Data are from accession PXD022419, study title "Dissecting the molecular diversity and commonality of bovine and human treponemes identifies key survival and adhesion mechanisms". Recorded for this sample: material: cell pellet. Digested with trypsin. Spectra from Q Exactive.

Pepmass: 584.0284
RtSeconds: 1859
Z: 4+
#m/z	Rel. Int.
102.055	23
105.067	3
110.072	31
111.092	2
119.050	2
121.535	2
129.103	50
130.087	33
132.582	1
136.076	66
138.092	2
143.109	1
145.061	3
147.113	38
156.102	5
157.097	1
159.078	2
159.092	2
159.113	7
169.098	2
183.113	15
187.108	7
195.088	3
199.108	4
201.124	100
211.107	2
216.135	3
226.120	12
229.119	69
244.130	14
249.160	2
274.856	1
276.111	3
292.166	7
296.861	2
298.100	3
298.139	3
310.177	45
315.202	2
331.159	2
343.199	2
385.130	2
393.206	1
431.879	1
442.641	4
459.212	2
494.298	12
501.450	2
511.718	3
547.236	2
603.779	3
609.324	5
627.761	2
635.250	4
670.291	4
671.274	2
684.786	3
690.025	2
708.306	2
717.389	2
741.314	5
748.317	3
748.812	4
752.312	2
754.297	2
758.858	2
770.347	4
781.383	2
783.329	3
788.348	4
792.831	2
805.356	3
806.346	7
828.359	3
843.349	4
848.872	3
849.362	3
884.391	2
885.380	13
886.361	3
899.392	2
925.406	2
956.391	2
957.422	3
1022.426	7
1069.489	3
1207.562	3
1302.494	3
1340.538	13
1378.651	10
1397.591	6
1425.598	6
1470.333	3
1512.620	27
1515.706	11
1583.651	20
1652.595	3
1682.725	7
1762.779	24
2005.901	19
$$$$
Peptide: VEVSGVSC(+57.02)HGSAPERGDN(+0.98)AIYK (fairly high)
Modified residues: carbamidomethylation on C8 and deamidation on N18
Calculated mass: 2332.0754 Da
Error: +3.9 ppm
Share of listed intensity explained: 69%
Cleavages seen: 10 of 21
Protein: Putative peptidase (ygeY, A0A0B7GUD4)
Stretches of unproven order: V1-E2, S4-V6, S7-C8, G10-R15, G16-D17, A19-I20
Ions assigned: 201.12 [a2]; 229.12 [b2]; 136.08 [immonium Y]; 129.10 [y1-H2O]; 310.18 [y2]; 147.11 [y1]; 130.09 [y1-NH3]; 110.07 [immonium H]; 1762.78 [y16]; 102.06 [immonium E]; 2005.90 [y19]; 244.13 [int. VSG]; 226.12 [int. VSG-H2O]; 494.30 [y4]; 1515.71 [y14]; 1378.65 [y13]; 187.11 [int. VS]; 159.11 [int. VS-CO]; 292.17 [y2-H2O]; 609.32 [y5]; 195.09 [int. HG]; 145.06 [int. SG]; 298.14 [int. APE]; 781.38 [y7]; 211.11 [b2-H2O]; 343.20 [int. VSGV]; 169.10 [int. AP]; 331.16 [int. SGVS]; 385.13 [int. SC(+57.02)H]; 159.08 [int. SA]; 157.10 [int. GV]